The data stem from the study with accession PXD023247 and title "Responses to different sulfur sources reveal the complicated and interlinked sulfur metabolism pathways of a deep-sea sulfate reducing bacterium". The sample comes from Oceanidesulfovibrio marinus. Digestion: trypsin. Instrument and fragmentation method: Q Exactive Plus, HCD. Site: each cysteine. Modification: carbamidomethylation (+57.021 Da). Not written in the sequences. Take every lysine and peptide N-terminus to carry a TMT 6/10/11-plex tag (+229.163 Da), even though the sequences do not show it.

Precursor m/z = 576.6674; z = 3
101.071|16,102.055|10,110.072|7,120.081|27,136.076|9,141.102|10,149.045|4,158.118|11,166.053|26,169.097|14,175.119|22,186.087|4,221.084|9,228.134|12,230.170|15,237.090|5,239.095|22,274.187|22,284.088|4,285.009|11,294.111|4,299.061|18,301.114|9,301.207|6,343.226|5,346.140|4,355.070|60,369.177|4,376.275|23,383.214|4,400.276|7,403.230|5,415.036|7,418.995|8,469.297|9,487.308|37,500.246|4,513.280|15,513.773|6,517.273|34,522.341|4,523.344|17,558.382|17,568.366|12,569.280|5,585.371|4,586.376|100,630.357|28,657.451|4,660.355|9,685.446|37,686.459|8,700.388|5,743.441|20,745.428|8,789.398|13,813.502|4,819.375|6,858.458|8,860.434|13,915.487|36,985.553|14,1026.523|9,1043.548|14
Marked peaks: b4 = 586.376; b3 = 487.308; b5 = 685.446; y8 = 915.487; y4 = 517.273; y5 = 630.357; y1 = 175.119; y2 = 274.187; y6 = 743.441; a4 = 558.382; imm Q = 101.071; intact tag = 230.170; b8 = 985.553; y9 = 1043.548; int(VQ) = 228.134; b4-H2O = 568.366; imm E = 102.055; b3-H2O = 469.297; y9-NH3 = 1026.523; int(QGD) = 301.114; b2 = 400.276; y3 = 403.230; y4-NH3 = 500.246; int(QG) = 186.087; b6 = 813.502; a5 = 657.451
Peptide: GLSVVQGDLINEVR
Est. probability: 0.99
Mods: only the fixed ones; Molecular formula: C72[13C]4H131N20[15N]O24; Explained intensity: 54%; Cleavages seen: 11 of 13; Source protein: Methionine biosynthesis protein MetW (metW, A0ABX6NGH1); Position in protein: 57-70; Species: Oceanidesulfovibrio marinus